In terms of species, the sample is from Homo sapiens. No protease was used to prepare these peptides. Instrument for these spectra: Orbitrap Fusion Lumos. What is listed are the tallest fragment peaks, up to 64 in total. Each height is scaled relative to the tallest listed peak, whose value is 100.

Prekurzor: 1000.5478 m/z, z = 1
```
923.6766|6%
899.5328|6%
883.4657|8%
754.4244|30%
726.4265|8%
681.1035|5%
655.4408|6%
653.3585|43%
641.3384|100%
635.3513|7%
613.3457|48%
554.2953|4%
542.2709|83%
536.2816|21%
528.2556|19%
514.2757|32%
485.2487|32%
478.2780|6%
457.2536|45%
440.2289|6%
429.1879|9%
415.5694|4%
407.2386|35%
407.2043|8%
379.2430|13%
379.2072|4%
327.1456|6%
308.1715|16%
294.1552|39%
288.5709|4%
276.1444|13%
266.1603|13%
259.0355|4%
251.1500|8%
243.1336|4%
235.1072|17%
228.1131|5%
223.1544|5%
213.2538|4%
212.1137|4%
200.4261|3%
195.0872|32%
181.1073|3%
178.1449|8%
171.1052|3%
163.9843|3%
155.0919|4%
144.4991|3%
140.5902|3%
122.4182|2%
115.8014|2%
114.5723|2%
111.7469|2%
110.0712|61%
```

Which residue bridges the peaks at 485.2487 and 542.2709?
Gap: 57.0222 | Match: glycine (G) | Residue mass: 57.0215

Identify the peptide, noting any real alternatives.
YAIHGVLEV (confident)

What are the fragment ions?
b6+	641.3384
b5+	542.2709
H immonium	110.0712
a6+	613.3457
a4+	457.2536
y6+	653.3585
internal HGV	294.1552
internal IHGV	407.2386
internal HG	195.0872
a5+	514.2757
b4+	485.2487
b7+	754.4244
b2+	235.1072
internal IHG	308.1715
b8+	883.4657
internal IH	251.1500
a7+	726.4265
y6-H2O+	635.3513
internal IH-CO	223.1544
internal AIHG	379.2072
internal LE	243.1336

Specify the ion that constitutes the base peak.
What appears at m/z 641.3384 is b6+, namely the first 6 residues (YAIHGV), charge 1+.

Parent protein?
Intermembrane lipid transfer protein VPS13A (VPS13A, Q96RL7), residues 333 to 341.